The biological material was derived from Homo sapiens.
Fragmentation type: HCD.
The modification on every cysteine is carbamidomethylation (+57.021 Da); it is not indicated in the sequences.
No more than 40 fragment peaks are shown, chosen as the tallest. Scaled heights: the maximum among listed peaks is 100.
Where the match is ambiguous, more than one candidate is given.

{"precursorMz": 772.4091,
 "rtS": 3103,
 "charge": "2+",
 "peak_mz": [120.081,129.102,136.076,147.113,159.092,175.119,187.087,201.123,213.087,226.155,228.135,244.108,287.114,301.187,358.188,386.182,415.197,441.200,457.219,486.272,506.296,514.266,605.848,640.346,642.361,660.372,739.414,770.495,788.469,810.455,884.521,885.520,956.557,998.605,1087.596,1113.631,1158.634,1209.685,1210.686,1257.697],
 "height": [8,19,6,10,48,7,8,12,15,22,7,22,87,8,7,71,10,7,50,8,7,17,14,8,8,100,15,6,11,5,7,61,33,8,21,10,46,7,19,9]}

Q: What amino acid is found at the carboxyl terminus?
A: It is lysine (K).

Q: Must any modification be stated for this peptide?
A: Yes, as follows: carbamylation on the N-terminus.

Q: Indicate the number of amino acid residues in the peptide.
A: The peptide has 14 residues.

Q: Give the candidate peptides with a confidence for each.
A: {"[+43.0058]-GWVAMAPKPGPYVK": 0.99}

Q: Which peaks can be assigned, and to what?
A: 147.113 (y1); 506.296 (y4); 660.372 (y6); 788.469 (y7); 885.520 (y8); 956.557 (y9); 1087.596 (y10); 1158.634 (y11); 1257.697 (y12); 287.114 (b2); 386.182 (b3); 457.219 (b4); 129.102 (y1-H2O); 358.188 (a3); 226.155 (int. PK); 415.197 (int. PGPY); 514.266 (int. PGPYV); 640.346 (int. PKPGPY); 136.076 (imm. Y); 159.092 (imm. W)

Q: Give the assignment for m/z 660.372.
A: The signal at m/z 660.372 corresponds to y6, namely the last 6 residues (PGPYVK), charge 1+.

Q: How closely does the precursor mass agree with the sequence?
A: +1.3 ppm, based on a calculated m/z of 772.4081.

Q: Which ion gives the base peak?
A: m/z 660.372 is identified as y6, representing the last 6 residues (PGPYVK), charge 1+.

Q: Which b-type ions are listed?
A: b2, b3 and b4.